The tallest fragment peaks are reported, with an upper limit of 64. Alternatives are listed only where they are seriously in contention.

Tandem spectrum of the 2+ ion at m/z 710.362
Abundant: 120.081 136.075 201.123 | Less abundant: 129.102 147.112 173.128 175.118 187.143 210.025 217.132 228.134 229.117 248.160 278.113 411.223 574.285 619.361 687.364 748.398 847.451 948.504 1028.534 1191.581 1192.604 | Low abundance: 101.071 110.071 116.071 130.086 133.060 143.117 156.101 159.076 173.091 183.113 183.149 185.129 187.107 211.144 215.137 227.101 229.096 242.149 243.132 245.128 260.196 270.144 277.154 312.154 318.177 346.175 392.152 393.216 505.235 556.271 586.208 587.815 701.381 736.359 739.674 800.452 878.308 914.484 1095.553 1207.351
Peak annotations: 147.112 (y1 +K) | 248.160 (y2 +T) | 411.223 (y3 +Y) | 574.285 (y4 +Y) | 687.364 (y5 +L) | 800.452 (y6 +I) | 914.484 (y7 +N) | 1028.534 (y8 +N) | 229.117 (b2 +DI) | 129.102 (y1-H2O) | 130.086 (y1-NH3) | 393.216 (y3-H2O) | 556.271 (y4-H2O) | 201.123 (a2) | 228.134 (NI internal) | 277.154 (IY internal) | 278.113 (YN internal) | 392.152 (YNN internal) | 505.235 (IYNN internal) | 136.075 (immonium Y)
Rank 1: DIYNNILYYTK
ID confidence: almost certain, 99%
Chemical formula: C67H98N14O20
Bond coverage: 9 of 10
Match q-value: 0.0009
From protein: Serine palmitoyltransferase 1 (sptA, Q55FL5)
Location: 5-15
Observed mass: 1418.709 Da
Peptide ends: one end was not made by the enzyme
Order not shown by the fragments: D1-I2

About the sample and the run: The study's record names Dictyostelium discoideum and Salmonella enterica subsp. enterica serovar Typhimurium str. 14028S. Sample details: fraction: gel slice 5. The enzyme used for digestion was trypsin. How were the spectra acquired? On Q Exactive, using HCD.